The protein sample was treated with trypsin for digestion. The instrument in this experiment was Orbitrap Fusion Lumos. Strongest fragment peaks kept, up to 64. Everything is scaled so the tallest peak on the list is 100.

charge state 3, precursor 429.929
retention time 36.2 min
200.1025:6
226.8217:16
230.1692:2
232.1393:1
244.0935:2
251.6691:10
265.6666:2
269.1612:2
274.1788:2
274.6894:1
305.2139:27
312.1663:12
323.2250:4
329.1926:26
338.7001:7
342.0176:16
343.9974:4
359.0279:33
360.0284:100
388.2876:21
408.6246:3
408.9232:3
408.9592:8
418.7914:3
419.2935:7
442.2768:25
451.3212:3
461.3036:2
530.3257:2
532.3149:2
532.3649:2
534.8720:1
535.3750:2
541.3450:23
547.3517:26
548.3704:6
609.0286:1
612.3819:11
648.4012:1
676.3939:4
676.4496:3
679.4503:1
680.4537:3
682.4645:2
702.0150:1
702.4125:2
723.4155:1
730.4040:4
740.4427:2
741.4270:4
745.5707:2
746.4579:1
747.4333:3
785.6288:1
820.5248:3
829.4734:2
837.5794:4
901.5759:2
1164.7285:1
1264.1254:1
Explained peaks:
intact tag	305.2139
y3	329.1926
b2	547.3517
y4	442.2768
y5	541.3450
y3-NH3	312.1663
y6	612.3819
b3++	338.7001
b3	676.3939
y7	741.4270
b4-NH3	730.4040
b4	747.4333
b2-NH3++	265.6666
b5-NH3	829.4734
b2++	274.1788
b2-NH3	530.3257
y2	232.1393
y7-H2O	723.4155
a3	648.4012
Best candidate: K(tmtpro)NEAVLPGR
Confidence in the match: 75%
Could also be: (tmtpro)-KNEAVLPGR 15%
Taxon: Bdellovibrio bacteriovorus